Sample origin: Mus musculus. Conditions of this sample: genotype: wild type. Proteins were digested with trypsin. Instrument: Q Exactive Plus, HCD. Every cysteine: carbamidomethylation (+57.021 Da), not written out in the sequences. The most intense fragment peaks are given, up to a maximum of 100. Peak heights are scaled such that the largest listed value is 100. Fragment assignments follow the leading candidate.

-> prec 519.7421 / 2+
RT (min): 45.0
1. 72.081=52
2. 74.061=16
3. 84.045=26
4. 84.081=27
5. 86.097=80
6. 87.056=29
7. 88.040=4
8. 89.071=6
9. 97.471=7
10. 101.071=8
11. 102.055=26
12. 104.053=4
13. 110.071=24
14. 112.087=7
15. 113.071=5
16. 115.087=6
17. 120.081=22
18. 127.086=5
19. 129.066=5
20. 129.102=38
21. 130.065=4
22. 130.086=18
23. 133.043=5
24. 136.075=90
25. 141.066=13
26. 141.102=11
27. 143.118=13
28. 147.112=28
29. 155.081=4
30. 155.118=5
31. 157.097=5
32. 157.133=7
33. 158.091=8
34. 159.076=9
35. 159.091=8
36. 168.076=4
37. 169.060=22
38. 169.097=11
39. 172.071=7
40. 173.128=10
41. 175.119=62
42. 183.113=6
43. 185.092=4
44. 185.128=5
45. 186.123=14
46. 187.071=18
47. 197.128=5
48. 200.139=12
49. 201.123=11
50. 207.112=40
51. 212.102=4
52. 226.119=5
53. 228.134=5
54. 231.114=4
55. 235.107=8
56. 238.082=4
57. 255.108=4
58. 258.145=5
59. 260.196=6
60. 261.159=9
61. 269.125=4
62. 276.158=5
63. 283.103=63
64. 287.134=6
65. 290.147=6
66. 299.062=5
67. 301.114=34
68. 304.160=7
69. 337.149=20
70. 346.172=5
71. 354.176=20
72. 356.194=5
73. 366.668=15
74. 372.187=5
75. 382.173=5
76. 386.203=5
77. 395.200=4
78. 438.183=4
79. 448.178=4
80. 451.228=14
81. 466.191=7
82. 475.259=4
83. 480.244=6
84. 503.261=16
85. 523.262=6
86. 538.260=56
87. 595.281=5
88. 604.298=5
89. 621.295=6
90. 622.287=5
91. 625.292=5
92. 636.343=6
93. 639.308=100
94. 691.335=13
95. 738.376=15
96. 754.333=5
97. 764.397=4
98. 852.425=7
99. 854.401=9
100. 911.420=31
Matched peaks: 175.119 y1, 304.160 y2, 451.228 y3, 538.260 y4, 639.308 y5, 738.376 y6, 852.425 y7, 187.071 b2, 301.114 b3, 158.091 y1-NH3, 287.134 y2-NH3, 621.295 y5-H2O, 622.287 y5-NH3, 169.060 b2-H2O, 283.103 b3-H2O, 382.173 b4-H2O, 102.055 a1, 159.076 a2, 372.187 internal GNVT, 72.081 immonium V, 74.061 immonium T, 84.045 immonium E-H2O, 87.056 immonium N, 112.087 immonium R-NH3, 120.081 immonium F
Peptide call: EGNVTSFER
How sure: strong
PTMs: none | Chemical formula: C43H67N13O17 | Error: -7.8 ppm | Matched intensity: 42% | Cleavages seen: 7 of 8 | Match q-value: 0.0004 | Organism: Mus musculus | Stretches of unproven order: E1-G2